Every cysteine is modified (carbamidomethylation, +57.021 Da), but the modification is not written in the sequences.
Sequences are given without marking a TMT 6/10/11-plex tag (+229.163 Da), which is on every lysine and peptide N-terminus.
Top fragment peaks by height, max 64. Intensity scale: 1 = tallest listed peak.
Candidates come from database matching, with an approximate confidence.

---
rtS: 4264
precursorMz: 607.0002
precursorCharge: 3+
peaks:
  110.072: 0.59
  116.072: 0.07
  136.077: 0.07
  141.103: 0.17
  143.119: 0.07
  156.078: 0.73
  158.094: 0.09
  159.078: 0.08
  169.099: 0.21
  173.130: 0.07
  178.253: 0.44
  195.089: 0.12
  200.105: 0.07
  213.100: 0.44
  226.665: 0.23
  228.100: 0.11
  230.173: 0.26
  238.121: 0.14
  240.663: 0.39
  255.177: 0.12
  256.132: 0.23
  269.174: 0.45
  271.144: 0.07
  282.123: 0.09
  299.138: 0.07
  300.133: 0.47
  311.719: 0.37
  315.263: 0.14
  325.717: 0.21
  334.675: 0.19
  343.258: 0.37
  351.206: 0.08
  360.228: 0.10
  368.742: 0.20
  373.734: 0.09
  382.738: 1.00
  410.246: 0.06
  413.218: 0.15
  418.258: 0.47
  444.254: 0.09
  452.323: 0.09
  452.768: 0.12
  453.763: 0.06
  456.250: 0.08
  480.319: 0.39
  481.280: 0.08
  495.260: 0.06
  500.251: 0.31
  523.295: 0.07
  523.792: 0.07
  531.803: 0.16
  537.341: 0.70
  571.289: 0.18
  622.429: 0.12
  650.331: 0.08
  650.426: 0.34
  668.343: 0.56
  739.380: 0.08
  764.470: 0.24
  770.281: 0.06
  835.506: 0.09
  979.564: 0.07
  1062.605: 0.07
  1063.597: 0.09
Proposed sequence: LHGLNASGTAPASLSGH (very strong, 99%)
Precursor error: +11.0 ppm | Cleavages seen: 15 of 16 | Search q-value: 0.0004 | Source protein: Gamma-glutamyltransferase (Dhaf_3867, B8FS95) | Protein's organism: Desulfitobacterium hafniense | Precursor neutral mass: 1817.979 Da | Peptide ends: one end was not made by the enzyme
Fragment ions: immonium H = 110.072 | internal AP-CO = 141.103 | y1 = 156.078 | internal AS = 159.078 | internal AP = 169.099 | y2-H2O = 195.089 | y2 = 213.100 | tag ion = 230.173 | internal PAS-H2O = 238.121 | b2++ = 240.663 | internal PAS = 256.132 | b3++ = 269.174 | y3-H2O = 282.123 | y3 = 300.133 | a1 = 315.263 | b4++ = 325.717 | y7++ = 334.675 | b1 = 343.258 | b5-H2O++ = 373.734 | b5++ = 382.738 | y4 = 413.218 | b6++ = 418.258 | a2 = 452.323 | b7-H2O++ = 452.768 | internal PASLS = 456.250 | b2 = 480.319 | b8-H2O++ = 481.280 | y5 = 500.251 | b9-H2O++ = 531.803 | b3 = 537.341 | y6 = 571.289 | a4 = 622.429 | y7-H2O = 650.331 | b4 = 650.426 | y7 = 668.343 | y8 = 739.380 | b5 = 764.470 | b6 = 835.506 | b8 = 979.564 | b9-H2O = 1062.605

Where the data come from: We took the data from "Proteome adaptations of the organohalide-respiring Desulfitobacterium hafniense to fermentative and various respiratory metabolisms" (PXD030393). The sample under study is from Desulfitobacterium hafniense DCB-2. Recorded for this sample: strain: DCB-2; material: cells; extract: OFF-Gel peptide fraction; fraction: 10. Protease for the digest: trypsin. Spectra from Orbitrap Fusion Lumos, fragmentation method HCD.